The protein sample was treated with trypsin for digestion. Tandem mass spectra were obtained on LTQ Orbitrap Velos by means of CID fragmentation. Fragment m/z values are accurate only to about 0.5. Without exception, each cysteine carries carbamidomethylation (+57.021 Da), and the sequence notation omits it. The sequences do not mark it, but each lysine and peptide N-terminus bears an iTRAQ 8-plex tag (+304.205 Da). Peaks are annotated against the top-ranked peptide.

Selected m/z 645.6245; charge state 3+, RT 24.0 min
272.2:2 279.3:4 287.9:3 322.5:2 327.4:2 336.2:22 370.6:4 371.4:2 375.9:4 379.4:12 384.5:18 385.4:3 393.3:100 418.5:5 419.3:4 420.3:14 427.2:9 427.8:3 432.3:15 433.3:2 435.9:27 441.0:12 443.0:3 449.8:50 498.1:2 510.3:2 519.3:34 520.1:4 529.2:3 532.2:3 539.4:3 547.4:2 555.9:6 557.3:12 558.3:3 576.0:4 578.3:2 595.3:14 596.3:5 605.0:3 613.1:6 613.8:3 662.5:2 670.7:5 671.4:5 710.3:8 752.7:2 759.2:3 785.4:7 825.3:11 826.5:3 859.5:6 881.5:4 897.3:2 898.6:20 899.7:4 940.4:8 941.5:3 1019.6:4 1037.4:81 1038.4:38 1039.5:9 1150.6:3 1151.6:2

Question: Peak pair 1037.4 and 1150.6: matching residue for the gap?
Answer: The step is 113.2; leucine or isoleucine (L/I) has residue mass 113.1 and matches it.

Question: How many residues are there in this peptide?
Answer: Residues: 13.

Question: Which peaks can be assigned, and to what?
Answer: 272.2 (y(2)), 336.2 (b(3)++), 393.3 (b(4)++), 420.3 (b(1)), 432.3 (y(3)), 433.3 (y(3) isotope), 441.0 (b(5)-H2O++), 449.8 (b(5)++), 519.3 (y(8)++), 539.4 (b(2)-H2O), 555.9 (b(7)++), 557.3 (b(2)), 558.3 (b(2) isotope), 576.0 (y(9)++), 578.3 (y(4)-NH3), 595.3 (y(4)), 596.3 (y(4) isotope), 671.4 (b(3)), 710.3 (y(5)), 785.4 (b(4)), 825.3 (y(6)), 826.5 (y(6) isotope), 898.6 (b(5)), 899.7 (b(5) isotope), 940.4 (y(7)), 941.5 (y(7) isotope), 1037.4 (y(8)), 1038.4 (y(8) isotope), 1150.6 (y(9)), 1151.6 (y(9) isotope)

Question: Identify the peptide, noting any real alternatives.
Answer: DHNNLPDDDYCPR [0.99]

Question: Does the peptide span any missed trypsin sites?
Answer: It has none.